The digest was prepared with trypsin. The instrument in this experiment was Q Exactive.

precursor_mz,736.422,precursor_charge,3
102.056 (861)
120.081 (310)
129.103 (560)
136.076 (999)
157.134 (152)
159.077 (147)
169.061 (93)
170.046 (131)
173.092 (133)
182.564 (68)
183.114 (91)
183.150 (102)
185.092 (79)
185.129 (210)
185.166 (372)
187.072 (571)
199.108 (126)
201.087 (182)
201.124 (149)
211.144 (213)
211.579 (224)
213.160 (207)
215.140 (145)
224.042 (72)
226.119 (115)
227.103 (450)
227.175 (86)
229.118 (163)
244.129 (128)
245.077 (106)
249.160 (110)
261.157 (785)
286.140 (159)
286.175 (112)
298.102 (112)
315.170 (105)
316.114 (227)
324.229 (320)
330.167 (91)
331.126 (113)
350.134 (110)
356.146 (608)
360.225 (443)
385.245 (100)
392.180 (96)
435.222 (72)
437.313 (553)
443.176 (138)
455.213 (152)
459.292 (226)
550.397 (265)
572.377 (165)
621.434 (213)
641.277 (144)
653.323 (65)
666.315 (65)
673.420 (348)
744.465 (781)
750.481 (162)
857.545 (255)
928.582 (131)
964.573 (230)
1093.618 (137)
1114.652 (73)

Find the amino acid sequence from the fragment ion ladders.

Neutral mass 2206.244 Da (precursor m/z 736.422, 3+).

y ions in order from the C-terminus, measured from water plus a proton (19.018):
y2 261.157: +242.139 = perhaps E + L/I, or K + N (order unknown)
y3 360.225: +99.068 = V
y4 459.292: +99.067 = V
y5 572.377: +113.085 = L/I
y6 673.420: +101.043 = T
y7 744.465: +71.045 = A
y8 857.545: +113.080 = L/I
y9 928.582: +71.037 = A
y? 1114.652: +186.070 = perhaps W, or A + D, or E + G (order unknown)
Whole peptide (MH+) minus the last y ion: 1092.60 = a gap that this step does not resolve

b-ion series, N-terminus onward, starting at 1.007 (a proton):
b2 211.144: +210.137 = perhaps L/I + P (order unknown)
b3 324.229: +113.085 = L/I
b4 437.313: +113.084 = L/I
b5 550.397: +113.084 = L/I
b6 621.434: +71.037 = A
b7 750.481: +129.047 = E
b9 964.573: +214.092 = perhaps D + V (order unknown)
b10 1093.618: +129.045 = E

The steps fix [210.137 Da]LLLAE[214.092 Da]E[186.070 Da]ALATLVV[242.139 Da], where a mass stands for residues that they leave open. Any L could be I.

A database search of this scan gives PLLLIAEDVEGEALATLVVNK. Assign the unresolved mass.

PL weighs 210.137, for the gap of 210.137.
DV weighs 214.095, for the gap of 214.092.
GE weighs 186.064, for the gap of 186.070.
NK weighs 242.138, for the gap of 242.139.
Total: 2206.246 Da calculated, 2206.244 Da from the precursor.

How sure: fairly high, 85%
Competing matches: PLLIIAEDVEGEALATLVVNK (very low, 10%)
Fragment annotation (top candidate): 102.056 is imm E; 261.157 is y2; 744.465 is y7; 129.103 is y1-H2O; 437.313 is b4; 360.225 is y3; 673.420 is y6; 324.229 is b3; 550.397 is b5; 857.545 is y8; 964.573 is b9; 316.114 is internal AED; 459.292 is y4; 211.144 is b2; 621.434 is b6; 572.377 is y5; 750.481 is b7; 286.140 is internal VEG; 1093.618 is b10; 928.582 is y9; 244.129 is y2-NH3; 298.102 is internal AED-H2O; 286.175 is internal LAT; 183.150 is a2; 385.245 is internal ATLV; 1114.652 is y11